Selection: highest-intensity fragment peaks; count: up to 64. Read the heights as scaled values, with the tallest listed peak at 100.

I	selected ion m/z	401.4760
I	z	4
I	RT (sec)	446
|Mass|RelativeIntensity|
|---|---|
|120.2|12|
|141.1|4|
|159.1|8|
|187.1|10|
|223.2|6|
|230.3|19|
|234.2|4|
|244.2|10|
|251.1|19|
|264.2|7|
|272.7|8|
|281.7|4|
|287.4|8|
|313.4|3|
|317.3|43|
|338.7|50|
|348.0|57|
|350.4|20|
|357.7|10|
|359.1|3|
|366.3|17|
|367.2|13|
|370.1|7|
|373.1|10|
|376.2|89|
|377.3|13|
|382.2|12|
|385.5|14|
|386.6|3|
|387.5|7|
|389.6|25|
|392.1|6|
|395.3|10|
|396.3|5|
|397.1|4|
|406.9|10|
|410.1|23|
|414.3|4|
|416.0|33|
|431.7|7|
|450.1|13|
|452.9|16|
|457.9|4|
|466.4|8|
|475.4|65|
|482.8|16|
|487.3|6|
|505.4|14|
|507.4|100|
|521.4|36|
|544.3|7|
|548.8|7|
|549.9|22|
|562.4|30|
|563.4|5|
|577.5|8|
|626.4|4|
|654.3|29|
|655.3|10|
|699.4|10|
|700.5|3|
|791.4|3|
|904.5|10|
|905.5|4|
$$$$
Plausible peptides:
* [TMT6plex]-GYGFHLHGEK[TMT6plex], firm
Modified residues: a TMT 6/10/11-plex tag on the N-terminus and a TMT 6/10/11-plex tag on K10
Formula: C69[13C]8H113N17[15N]2O18
Calculated monoisotopic mass: 1601.8720 Da
Share of listed intensity explained: 67%
Cleavages seen: 8 of 9
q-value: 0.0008
Precursor neutral mass: 1601.875 Da
Order taken from the database: G1-Y2
Interpreted peaks:
m/z 120.2: imm. F
m/z 281.7: y(3)++
m/z 317.3: y(6)+++
m/z 348.0: b(7)+++
m/z 350.4: y(4)++
m/z 366.3: y(7)+++
m/z 376.2: y(1)
m/z 377.3: y(1) isotope
m/z 385.5: y(8)+++
m/z 406.9: y(5)++
m/z 410.1: b(9)+++
m/z 450.1: b(2)
m/z 452.9: b(6)++
m/z 475.4: y(6)++
m/z 487.3: y(2)-H2O
m/z 505.4: y(2)
m/z 507.4: b(3)
m/z 521.4: b(7)++
m/z 544.3: y(3)-H2O
m/z 548.8: y(7)++
m/z 549.9: b(8)++
m/z 562.4: y(3)
m/z 563.4: y(3) isotope
m/z 577.5: y(8)++
m/z 654.3: b(4)
m/z 655.3: b(4) isotope
m/z 699.4: y(4)
m/z 700.5: y(4) isotope
m/z 791.4: b(5)
m/z 904.5: b(6)
m/z 905.5: b(6) isotope

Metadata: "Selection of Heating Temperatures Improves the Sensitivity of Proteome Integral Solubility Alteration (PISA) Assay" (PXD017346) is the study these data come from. Material from Homo sapiens was analysed. The sample: material: cell line lysate. Digestion protease: trypsin. Instrument = Orbitrap Fusion; fragmentation = CID. Expect fragment mass errors of up to 0.5 m/z.